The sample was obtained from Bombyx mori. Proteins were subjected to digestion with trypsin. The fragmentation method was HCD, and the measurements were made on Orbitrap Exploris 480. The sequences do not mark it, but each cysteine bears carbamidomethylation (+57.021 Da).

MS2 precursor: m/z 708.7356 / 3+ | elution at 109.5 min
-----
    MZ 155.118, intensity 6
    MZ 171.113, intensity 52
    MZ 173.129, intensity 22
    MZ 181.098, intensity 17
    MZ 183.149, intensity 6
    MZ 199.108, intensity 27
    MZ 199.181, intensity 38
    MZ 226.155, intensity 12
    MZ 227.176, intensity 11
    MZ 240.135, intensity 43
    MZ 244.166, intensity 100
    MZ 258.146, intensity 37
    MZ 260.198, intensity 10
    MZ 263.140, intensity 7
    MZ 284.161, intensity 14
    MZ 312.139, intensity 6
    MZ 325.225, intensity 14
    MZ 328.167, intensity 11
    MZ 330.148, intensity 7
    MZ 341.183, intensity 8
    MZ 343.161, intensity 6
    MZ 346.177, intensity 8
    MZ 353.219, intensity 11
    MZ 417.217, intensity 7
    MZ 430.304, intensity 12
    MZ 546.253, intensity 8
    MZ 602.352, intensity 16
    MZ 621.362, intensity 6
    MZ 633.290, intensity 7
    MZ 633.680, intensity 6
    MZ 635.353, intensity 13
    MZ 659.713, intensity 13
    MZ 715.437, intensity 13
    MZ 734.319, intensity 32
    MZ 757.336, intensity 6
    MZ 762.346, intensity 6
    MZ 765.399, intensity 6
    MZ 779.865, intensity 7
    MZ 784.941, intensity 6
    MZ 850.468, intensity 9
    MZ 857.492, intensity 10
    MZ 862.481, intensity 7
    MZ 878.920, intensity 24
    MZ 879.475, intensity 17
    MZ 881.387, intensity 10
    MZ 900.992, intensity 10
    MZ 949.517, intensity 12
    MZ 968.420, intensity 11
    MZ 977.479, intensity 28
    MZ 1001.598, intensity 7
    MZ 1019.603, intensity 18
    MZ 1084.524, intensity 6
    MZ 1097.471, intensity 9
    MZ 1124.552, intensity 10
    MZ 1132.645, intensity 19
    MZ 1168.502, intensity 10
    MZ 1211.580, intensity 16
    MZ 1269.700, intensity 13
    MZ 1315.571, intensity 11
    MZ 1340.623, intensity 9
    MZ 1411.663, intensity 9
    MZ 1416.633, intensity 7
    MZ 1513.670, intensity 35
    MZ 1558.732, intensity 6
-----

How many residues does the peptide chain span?
21 amino acid residues.

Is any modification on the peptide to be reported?
Yes, the peptide has deamidation on N17.

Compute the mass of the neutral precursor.
2123.185 Da, which is the difference m/z − 1.00728 multiplied by 3.

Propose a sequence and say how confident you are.
- LLPTMVSIHGGGFVLGN[Deamidated]GIIK: high, 98%

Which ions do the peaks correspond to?
a2 (199.181) | b2 (227.176) | y2 (260.198) | y4 (430.304) | y6 (602.352) | y13^2 (635.353) | y7 (715.437) | y16^2 (784.941) | y17^2 (850.468) | y18^2 (900.992) | y19^2 (949.517) | y12 (1132.645) | y13 (1269.700)

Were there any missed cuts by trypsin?
Missed sites: 0.

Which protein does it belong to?
Carboxylesterase (692864, Q2F622), residues 115 to 135 (shared; other genes: 1).

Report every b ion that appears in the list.
b2.